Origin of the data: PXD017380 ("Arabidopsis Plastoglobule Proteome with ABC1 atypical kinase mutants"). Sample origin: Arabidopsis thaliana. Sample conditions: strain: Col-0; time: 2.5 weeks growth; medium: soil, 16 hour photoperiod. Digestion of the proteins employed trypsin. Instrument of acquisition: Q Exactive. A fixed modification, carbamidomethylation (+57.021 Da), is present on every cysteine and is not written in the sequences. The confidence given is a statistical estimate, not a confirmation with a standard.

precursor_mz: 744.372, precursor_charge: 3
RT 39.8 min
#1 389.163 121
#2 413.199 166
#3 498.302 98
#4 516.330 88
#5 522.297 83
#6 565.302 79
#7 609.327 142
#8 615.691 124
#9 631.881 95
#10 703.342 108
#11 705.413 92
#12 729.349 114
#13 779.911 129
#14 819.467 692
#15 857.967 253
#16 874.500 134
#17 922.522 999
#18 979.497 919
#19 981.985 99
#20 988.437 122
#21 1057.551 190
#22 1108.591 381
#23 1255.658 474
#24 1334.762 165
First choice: SWDEGVSSKFSTTPLSDIFK
Assignment confidence: 0.90
PTMs: none
Elemental formula: C101H151N23O34
Calculated mass: 2230.0794 Da
Cleavages seen: 6 of 19
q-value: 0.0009
Neutral mass: 2230.094 Da
Order taken from the database: S1-W2, D3-K9, S11-T13, P14-L15, D17-K20
Peak identities:
522.297  y4
609.327  y5
819.467  y7
979.497  y18²⁺
1108.591  y10
1255.658  y11